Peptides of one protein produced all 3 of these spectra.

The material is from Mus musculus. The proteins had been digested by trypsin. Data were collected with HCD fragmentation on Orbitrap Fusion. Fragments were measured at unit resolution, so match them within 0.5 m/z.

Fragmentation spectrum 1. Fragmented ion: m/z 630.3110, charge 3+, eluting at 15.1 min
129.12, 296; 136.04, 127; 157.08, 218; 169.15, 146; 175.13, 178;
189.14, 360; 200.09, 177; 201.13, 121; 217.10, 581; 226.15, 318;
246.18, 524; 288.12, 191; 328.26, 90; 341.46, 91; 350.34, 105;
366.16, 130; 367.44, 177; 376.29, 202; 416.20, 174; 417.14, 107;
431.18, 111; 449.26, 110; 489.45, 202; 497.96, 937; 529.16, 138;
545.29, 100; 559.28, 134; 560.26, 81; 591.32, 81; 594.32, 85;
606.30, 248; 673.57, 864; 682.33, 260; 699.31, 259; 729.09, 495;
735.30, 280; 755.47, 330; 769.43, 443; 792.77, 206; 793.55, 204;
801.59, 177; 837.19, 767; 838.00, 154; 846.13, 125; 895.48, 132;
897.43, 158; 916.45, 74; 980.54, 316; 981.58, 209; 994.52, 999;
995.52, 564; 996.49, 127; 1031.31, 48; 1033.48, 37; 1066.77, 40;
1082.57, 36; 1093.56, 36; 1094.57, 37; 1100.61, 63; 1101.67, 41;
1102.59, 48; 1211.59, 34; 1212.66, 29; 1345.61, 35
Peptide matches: {"QTSNPNGPVPQYQTTTR": "very high"}
Ion assignments: 175.13 (y1), 189.14 (y3(2+)), 606.30 (y5), 769.43 (y6), 897.43 (y7), 449.26 (y7(2+)), 994.52 (y8), 497.96 (y8(2+)), 1093.56 (y9), 431.18 (b4), 699.31 (b7), 350.34 (b7(2+)), 895.48 (b9), 157.08 (y1-18), 682.33 (b7-17), 1102.59 (b11-18), 136.04 (imm Y), 995.52 (y8+i)

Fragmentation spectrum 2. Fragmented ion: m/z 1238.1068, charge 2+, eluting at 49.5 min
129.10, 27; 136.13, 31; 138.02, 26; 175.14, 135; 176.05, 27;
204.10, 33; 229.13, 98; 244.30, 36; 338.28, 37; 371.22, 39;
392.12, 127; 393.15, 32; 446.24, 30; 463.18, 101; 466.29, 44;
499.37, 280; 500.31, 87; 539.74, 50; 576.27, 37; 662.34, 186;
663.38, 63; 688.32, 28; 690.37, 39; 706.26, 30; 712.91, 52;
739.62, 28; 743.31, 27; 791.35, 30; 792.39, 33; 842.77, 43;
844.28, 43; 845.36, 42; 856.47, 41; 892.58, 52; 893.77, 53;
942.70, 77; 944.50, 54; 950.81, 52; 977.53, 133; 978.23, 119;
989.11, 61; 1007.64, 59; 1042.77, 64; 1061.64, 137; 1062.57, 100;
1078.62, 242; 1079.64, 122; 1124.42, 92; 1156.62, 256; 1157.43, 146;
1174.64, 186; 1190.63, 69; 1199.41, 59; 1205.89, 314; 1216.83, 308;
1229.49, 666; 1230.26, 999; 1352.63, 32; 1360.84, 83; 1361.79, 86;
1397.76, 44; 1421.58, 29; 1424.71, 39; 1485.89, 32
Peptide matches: {"NNYALNTAATYAEPYRPVQYR": "very high"}
Ion assignments: 175.14 (y1), 338.28 (y2), 466.29 (y3), 662.34 (y5), 1078.62 (y8), 1042.77 (y18(2+)), 1124.42 (y19(2+)), 229.13 (b2), 392.12 (b3), 463.18 (b4), 576.27 (b5), 690.37 (b6), 791.35 (b7), 1397.76 (b13), 1061.64 (y8-17), 1190.63 (y9-17), 1424.71 (y11-17), 446.24 (b4-17), 844.28 (b8-18), 1229.49 (parent-18(2+)), 136.13 (imm Y), 393.15 (b3+i), 663.38 (y5+i), 1062.57 (y8-17+i), 1079.64 (y8+i)

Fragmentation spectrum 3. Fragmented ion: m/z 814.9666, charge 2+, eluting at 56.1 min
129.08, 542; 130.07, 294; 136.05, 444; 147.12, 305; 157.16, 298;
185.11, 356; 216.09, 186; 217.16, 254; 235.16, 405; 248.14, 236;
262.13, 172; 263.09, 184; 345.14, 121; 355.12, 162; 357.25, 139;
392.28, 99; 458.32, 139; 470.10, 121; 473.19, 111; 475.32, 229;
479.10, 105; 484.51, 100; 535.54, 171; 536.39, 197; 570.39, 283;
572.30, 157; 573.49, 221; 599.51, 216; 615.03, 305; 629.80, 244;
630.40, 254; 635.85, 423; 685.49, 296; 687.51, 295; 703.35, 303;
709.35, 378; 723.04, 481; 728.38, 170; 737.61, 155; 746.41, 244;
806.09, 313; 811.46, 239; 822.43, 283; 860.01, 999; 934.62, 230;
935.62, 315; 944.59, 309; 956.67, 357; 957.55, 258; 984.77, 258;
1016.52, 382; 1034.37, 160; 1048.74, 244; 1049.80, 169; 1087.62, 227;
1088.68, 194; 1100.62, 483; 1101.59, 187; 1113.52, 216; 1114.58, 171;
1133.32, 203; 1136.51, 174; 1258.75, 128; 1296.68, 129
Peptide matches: {"ALADSGGIEKLVNITK": "very high"}
Ion assignments: 147.12 (y1), 248.14 (y2), 475.32 (y4), 944.59 (y8), 1258.75 (y12), 629.80 (y12(2+)), 723.04 (y14(2+)), 185.11 (b2), 572.30 (b7), 685.49 (b8), 129.08 (y1-18), 157.16 (a2), 458.32 (b5 or y4-17), 687.51 (y6 or y13(2+)), 806.09 (parent-18(2+))

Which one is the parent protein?
Plakophilin-4 (Pkp4, Q68FH0).

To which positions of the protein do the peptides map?
QTSNPNGPVPQYQTTTR (294-310), NNYALNTAATYAEPYRPVQYR (467-487), ALADSGGIEKLVNITK (954-969).

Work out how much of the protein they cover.
54 out of 1190 residues (5%).